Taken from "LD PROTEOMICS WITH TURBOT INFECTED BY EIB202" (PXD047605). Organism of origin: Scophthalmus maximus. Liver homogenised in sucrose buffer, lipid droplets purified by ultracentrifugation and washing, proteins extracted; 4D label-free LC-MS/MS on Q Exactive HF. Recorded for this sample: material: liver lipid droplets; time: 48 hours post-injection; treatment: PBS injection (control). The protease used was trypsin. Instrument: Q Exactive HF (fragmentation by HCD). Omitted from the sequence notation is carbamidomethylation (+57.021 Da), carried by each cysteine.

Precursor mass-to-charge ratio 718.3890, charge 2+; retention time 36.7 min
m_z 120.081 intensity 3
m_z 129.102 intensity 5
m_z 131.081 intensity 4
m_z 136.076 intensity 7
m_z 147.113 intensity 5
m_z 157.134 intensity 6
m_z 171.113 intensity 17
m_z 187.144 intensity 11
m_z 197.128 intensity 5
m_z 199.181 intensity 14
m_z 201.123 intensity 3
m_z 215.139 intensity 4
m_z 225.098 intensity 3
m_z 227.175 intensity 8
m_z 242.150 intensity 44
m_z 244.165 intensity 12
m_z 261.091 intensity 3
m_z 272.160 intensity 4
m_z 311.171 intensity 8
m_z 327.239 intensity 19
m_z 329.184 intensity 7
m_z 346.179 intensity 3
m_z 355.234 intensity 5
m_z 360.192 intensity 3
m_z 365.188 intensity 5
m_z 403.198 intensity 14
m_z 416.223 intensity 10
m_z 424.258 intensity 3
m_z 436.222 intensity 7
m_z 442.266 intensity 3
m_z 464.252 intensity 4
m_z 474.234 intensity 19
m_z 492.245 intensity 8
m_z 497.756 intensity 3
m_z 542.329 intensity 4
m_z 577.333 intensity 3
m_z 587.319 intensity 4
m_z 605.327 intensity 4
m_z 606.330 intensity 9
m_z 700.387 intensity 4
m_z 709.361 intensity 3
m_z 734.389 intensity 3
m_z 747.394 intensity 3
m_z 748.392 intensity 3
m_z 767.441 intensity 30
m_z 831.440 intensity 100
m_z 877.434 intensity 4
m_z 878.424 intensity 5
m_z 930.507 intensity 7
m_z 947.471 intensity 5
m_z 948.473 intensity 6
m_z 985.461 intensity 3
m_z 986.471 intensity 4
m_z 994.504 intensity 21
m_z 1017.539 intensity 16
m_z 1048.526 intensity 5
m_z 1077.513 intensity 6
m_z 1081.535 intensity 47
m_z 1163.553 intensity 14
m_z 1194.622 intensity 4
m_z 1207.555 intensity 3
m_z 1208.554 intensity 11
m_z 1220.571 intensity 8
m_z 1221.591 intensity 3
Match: LGAISYPQGLAM(ox)AK (0.90)
Modifications: oxidation on M12
Chemical formula: C64H106N16O19S
Neutral mass: 1434.763 Da
Annotation:
129.102  y1-H2O
136.076  imm Y
147.113  y1
171.113  b2
201.123  y2-NH3
242.150  b3
272.160  internal AIS
327.239  a4
329.184  internal GAIS
355.234  b4
365.188  y3
403.198  internal LAM(ox)A
416.223  y8²⁺
424.258  b5-H2O
436.222  y4
442.266  b5
497.756  y9²⁺
542.329  y6-CH4SO
577.333  a6
587.319  b6-H2O
605.327  b6
606.330  y6
734.389  y7
767.441  y8-CH4SO
831.440  y8
930.507  y9-CH4SO
994.504  y9
1017.539  y10-CH4SO
1081.535  y10
1194.622  y11